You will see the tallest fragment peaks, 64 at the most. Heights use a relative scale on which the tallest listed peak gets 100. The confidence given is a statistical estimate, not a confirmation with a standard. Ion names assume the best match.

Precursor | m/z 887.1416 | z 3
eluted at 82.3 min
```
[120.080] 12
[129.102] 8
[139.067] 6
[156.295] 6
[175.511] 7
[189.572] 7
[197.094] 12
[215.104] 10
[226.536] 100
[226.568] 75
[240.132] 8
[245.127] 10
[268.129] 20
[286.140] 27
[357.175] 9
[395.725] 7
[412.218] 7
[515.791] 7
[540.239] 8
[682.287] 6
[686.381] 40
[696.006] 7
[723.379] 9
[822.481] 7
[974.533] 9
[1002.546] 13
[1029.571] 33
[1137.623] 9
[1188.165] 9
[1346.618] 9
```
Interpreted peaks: 686.381 y6, 1029.571 y9, 215.104 b2, 286.140 b3, 357.175 b4, 129.102 y1-18, 197.094 b2-18, 268.129 b3-18, 540.239 b6-18, 412.218 internal PADK, 120.080 F immonium
Possible identities:
1. [+42.0106]-ATAANSVPHPTLISIDPFVPADKQK, probability 0.60
2. something unlisted, probability 0.40
Precursor neutral mass: 2658.403 Da

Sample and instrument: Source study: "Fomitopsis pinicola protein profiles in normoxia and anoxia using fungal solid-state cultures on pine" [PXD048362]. Sample species: Fomitopsis pinicola. Digestion protease: trypsin. Instrument: Orbitrap Exploris 480.